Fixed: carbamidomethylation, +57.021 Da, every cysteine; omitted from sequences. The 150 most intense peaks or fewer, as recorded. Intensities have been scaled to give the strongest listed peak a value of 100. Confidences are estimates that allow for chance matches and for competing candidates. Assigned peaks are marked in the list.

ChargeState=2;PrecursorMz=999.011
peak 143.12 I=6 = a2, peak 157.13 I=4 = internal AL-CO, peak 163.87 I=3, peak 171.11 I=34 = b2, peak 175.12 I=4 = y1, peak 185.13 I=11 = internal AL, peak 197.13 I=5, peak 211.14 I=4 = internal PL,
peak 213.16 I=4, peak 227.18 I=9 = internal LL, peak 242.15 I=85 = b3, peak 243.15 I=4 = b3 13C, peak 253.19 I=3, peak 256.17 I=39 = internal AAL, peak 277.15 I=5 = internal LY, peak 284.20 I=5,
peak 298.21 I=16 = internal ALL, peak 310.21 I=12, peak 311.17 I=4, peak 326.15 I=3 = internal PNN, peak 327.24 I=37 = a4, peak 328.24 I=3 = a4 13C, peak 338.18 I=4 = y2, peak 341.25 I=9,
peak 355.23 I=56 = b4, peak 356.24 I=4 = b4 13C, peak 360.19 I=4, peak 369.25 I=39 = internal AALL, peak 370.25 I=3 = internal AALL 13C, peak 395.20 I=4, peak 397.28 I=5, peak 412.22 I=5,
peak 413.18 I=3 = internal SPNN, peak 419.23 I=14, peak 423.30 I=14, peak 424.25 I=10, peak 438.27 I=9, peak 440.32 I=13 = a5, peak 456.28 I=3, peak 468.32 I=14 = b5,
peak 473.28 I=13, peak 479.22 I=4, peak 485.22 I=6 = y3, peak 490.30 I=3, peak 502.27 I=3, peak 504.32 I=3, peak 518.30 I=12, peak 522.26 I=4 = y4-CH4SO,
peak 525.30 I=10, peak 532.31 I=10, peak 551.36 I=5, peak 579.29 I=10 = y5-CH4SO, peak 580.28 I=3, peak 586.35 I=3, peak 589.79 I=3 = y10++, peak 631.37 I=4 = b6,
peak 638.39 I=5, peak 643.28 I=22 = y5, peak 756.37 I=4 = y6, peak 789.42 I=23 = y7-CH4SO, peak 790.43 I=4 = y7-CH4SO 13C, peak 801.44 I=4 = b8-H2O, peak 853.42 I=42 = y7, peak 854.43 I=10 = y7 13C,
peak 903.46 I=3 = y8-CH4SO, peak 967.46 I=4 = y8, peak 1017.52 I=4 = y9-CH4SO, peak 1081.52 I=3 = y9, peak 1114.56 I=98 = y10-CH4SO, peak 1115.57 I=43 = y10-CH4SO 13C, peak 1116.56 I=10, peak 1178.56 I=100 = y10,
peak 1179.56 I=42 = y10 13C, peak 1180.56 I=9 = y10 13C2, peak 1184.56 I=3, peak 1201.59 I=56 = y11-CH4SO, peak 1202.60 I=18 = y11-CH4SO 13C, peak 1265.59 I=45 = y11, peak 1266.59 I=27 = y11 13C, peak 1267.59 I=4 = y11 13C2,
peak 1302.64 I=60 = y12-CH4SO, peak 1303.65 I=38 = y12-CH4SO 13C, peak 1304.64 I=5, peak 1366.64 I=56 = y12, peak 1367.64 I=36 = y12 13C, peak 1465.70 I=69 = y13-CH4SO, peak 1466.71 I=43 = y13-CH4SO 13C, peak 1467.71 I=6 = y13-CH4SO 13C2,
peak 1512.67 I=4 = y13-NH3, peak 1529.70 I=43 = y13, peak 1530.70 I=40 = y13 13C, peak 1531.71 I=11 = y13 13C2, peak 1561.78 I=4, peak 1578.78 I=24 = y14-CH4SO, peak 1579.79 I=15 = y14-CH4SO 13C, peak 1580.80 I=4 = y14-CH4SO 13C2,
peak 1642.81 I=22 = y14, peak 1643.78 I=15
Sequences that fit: {"VAALLYTSPNNPLGTM(ox)YR": 0.99}
Modified residues: oxidation on M16 | Explained intensity: 87% | Bond coverage: 15 of 17 | Source protein: Aminotransferase class I/classII large domain-containing protein (CHLRE_06g306400v5, A0A2K3DRG3) | Position in protein: 171-188 | Measured neutral mass: 1996.007 Da | Order not fixed by the main ion series: V1-A2, G14-T15

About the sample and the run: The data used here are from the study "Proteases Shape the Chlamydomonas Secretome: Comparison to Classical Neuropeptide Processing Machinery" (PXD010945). Derived from Chlamydomonas reinhardtii. Sample conditions: material: soluble secretome of mating gametes; extract: SDS-PAGE gel slice, tryptic digest. The protease used was trypsin. The peptides were measured on Orbitrap Fusion.